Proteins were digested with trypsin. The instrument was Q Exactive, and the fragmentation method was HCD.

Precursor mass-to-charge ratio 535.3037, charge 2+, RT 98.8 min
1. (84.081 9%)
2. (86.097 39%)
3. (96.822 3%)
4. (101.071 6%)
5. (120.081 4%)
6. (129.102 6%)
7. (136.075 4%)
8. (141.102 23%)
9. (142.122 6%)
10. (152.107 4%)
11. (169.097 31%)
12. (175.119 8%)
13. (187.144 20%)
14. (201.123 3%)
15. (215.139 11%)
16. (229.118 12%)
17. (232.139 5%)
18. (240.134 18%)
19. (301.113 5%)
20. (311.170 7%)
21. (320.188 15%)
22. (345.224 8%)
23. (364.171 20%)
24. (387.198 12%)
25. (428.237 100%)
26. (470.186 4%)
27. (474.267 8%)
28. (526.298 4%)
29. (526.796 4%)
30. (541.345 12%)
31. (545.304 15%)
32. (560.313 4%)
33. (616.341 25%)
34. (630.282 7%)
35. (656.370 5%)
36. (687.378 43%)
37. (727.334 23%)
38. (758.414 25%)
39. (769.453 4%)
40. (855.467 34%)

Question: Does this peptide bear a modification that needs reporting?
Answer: None to report.

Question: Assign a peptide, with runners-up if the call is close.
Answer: LTPAAAAELGR
How sure: 99%

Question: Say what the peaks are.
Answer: 428.237: y9++, 687.378: y7, 86.097: immonium L/I, 855.467: y9, 169.097: int. PA, 758.414: y8, 616.341: y6, 141.102: int. PA-CO, 187.144: a2, 240.134: int. PAA, 545.304: y5, 215.139: b2, 175.119: y1, 474.267: y4, 345.224: y3, 311.170: int. PAAA, 232.139: y2, 526.796: p-H2O++ isotope, 526.298: p-H2O++

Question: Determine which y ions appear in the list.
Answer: y1, y2, y3, y4, y5, y6, y7, y8 and y9.

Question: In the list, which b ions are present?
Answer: b2.